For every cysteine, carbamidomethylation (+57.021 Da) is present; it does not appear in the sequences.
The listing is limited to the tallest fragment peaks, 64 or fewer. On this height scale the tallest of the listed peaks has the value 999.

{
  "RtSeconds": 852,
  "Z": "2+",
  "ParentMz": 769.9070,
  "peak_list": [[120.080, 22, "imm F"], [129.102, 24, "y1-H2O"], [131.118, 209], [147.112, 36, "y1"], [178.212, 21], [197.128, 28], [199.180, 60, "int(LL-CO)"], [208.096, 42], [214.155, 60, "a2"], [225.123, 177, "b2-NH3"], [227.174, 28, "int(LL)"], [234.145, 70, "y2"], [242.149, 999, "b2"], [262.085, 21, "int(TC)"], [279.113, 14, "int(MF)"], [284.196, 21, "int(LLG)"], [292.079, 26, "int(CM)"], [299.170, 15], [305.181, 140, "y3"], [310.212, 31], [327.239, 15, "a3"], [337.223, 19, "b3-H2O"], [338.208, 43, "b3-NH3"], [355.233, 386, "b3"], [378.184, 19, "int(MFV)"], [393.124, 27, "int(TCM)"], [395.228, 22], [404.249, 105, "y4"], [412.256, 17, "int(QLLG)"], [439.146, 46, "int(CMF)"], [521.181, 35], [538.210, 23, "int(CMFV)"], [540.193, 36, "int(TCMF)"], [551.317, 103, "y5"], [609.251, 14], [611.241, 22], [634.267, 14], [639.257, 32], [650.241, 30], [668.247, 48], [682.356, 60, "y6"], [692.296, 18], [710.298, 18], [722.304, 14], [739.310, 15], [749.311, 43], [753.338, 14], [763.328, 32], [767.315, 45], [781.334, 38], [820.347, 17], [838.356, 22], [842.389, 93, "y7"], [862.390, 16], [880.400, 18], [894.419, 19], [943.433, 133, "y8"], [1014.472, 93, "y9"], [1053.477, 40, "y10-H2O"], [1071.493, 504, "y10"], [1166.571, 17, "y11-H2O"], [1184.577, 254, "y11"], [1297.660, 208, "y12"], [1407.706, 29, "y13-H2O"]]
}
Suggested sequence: LQLLGATCMFVASK
How sure: confident
Modified residues: only the fixed ones
Error: -0.1 ppm
Cleavages seen: 12 of 13
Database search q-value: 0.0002
Observed mass: 1537.799 Da
Residues whose order the peaks leave open: L1-Q2

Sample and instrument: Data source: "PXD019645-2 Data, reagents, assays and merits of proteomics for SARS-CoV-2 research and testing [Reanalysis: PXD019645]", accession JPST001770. The digesting enzyme was trypsin. Tandem mass spectra were obtained on Orbitrap Fusion Lumos.